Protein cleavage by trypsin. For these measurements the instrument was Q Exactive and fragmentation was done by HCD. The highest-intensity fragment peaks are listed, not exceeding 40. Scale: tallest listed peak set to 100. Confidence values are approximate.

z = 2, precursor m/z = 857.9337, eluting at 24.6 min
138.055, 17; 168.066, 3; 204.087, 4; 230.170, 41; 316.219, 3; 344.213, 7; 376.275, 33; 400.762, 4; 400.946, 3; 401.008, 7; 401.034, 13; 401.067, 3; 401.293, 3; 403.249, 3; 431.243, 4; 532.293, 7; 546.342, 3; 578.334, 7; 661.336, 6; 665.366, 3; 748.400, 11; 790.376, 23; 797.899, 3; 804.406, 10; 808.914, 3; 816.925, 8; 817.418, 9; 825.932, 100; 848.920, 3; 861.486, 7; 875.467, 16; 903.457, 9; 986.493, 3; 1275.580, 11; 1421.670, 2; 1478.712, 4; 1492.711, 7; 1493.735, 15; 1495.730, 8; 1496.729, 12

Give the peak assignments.
230.17 = tag ion | 316.22 = a1 | 344.21 = b1 | 376.28 = y1 | 403.25 = a2 | 431.24 = b2 | 532.29 = b3 | 578.33 = y3 | 661.34 = b4 | 665.37 = y4 | 748.40 = y5-CH4SO | 790.38 = b5 | 825.93 = precursor-CH4SO^2 | 848.92 = precursor-H2O^2 | 861.49 = y6-CH4SO | 875.47 = a6 | 903.46 = b6 | 986.49 = b7-CH4SO | 1275.58 = b10-CH4SO

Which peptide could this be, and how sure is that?
(tmt)-NSTEEIM(ox)SSDK(tmt), probability 99%

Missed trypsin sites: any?
No site was missed.

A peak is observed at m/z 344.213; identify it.
mz=344.213; ion=b1; description=the first residue (N), charge 1+